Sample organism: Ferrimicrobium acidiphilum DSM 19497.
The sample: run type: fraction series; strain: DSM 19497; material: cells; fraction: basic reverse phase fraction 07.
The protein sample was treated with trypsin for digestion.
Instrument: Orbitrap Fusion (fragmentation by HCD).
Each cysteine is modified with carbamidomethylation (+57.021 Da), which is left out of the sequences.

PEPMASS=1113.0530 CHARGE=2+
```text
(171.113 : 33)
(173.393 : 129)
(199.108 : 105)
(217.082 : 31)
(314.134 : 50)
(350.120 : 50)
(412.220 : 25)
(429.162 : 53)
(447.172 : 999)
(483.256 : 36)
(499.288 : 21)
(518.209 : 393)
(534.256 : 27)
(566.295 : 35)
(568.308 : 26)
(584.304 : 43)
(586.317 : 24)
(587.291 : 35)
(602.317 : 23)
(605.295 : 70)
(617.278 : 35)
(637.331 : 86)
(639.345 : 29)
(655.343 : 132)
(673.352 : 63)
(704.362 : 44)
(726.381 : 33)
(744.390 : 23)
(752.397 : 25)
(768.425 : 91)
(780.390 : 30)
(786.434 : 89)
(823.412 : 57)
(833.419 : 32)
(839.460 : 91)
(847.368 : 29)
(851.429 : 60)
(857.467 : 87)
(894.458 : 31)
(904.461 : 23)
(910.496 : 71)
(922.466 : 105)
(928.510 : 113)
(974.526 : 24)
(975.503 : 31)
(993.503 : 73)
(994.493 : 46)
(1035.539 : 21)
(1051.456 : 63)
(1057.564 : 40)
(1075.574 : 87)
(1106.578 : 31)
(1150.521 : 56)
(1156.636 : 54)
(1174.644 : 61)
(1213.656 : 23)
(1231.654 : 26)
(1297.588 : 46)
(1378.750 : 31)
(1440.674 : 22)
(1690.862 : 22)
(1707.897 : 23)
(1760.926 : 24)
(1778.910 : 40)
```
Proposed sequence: no confident match
Observed mass: 2224.091 Da